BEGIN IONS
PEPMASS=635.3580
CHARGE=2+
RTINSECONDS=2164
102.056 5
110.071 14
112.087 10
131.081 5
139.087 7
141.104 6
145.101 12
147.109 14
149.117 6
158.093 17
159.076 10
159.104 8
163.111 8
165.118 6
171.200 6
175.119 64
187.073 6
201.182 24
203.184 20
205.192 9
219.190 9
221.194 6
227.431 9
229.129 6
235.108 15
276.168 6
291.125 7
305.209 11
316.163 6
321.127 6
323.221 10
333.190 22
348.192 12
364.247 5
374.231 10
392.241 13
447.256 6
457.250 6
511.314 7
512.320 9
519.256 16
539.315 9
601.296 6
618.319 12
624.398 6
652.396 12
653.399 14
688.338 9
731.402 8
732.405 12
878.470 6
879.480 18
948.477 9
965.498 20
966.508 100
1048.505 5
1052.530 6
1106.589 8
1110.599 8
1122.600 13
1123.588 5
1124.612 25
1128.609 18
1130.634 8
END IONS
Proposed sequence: (+304.21)-SFLVGESAR
P(correct): 99%
Close rivals: none in contention
Theoretical neutral mass: 1268.7032 Da; Error: -1.3 ppm; Share of listed intensity explained: 29%; Backbone bonds with an ion: 6 of 8; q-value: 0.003
Matched peaks:
- imm. E, 102.056
- imm. R-NH3, 112.087
- y1-NH3, 158.093
- y1, 175.119
- y2-NH3, 229.129
- y3-NH3, 316.163
- y3, 333.190
- a1, 364.247
- b1, 392.241
- a2, 511.314
- y5, 519.256
- b2, 539.315
- y6-NH3, 601.296
- y6, 618.319
- a3, 624.398
- b3, 652.396
- y7, 731.402
- y8, 878.470

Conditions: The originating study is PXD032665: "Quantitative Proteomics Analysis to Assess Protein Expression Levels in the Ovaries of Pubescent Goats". The biological material was derived from Capra hircus. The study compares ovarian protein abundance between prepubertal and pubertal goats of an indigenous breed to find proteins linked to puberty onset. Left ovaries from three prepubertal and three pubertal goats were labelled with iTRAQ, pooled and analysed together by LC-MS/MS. Recorded for this sample: strain: Anhui white goat; material: ovary; itraq mix: prepubertal and pubertal ovaries. Proteins were digested with trypsin. Note that the instrument was Q Exactive HF.